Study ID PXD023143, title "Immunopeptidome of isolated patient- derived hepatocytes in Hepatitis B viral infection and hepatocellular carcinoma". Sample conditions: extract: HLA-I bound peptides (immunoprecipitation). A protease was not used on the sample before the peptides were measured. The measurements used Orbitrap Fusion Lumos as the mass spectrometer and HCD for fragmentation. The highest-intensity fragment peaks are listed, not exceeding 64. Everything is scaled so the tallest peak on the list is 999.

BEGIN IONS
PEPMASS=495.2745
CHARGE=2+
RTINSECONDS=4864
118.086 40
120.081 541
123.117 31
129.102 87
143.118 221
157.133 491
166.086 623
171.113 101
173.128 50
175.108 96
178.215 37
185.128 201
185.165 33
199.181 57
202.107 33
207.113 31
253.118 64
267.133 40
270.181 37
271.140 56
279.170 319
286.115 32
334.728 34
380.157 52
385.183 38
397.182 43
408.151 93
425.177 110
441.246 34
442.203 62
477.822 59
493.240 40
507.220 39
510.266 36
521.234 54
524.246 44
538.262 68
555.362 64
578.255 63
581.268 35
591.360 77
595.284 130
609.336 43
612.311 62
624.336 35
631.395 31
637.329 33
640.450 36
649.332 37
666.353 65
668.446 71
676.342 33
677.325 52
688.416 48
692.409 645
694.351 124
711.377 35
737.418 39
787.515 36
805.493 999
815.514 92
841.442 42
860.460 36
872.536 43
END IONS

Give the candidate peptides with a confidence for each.
GIVGNNGVLF
Certainty: near certain, 99%

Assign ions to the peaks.
y(1) (166.086), immonium F (120.081), y(2) (279.170), a(2) (143.118), b(7)-NH3 (595.284), b(8)-NH3 (694.351), b(2) (171.113), b(6)-NH3 (538.262), b(7) (612.311), internal VGN (271.140), internal VGNN (385.183), b(3) (270.181), b(8) (711.377), b(5) (441.246), internal GNN (286.115)